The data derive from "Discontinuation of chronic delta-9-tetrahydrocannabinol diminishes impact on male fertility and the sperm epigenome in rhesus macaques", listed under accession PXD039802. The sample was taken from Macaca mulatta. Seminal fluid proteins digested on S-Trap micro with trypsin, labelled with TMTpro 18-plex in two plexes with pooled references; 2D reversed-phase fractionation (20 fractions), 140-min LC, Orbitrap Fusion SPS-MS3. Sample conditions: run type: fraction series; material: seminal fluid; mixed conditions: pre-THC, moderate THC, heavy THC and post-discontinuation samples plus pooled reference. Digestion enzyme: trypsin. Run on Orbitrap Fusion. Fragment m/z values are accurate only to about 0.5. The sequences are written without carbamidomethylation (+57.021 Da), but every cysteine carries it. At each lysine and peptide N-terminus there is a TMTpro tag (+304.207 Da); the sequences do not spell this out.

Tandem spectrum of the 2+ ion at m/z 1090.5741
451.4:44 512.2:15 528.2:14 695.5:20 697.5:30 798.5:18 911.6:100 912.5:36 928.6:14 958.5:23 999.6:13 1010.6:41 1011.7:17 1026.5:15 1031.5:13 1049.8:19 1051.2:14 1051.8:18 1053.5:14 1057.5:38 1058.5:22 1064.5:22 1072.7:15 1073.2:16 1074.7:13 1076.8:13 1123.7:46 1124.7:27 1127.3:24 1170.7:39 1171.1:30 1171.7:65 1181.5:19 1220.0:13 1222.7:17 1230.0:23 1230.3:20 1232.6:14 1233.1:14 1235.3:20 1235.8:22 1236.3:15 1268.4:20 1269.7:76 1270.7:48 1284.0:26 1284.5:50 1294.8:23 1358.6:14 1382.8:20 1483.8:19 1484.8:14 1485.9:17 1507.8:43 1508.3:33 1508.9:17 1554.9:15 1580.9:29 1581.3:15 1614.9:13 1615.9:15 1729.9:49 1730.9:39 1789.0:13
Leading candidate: SSFATCVLVSEEDK (very strong, 99%)
PTMs: only the fixed ones
Precursor mass error: +0.4 ppm
Explained intensity: 52%
Bonds covered: 11 of 13
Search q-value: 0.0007
Neutral mass: 2179.134 Da
Peaks accounted for:
  451.4 y1 or a2
  695.5 y3
  697.5 b4
  798.5 b5
  911.6 y5
  912.5 y5 isotope
  958.5 b6
  1010.6 y6
  1011.7 y6 isotope
  1057.5 b7
  1058.5 b7 isotope
  1123.7 y7
  1124.7 y7 isotope
  1170.7 b8
  1222.7 y8
  1269.7 b9
  1270.7 b9 isotope
  1382.8 y9
  1483.8 y10
  1484.8 y10 isotope
  1485.9 b11
  1554.9 y11
  1614.9 b12
  1615.9 b12 isotope
  1729.9 b13
  1730.9 b13 isotope
  1789.0 y13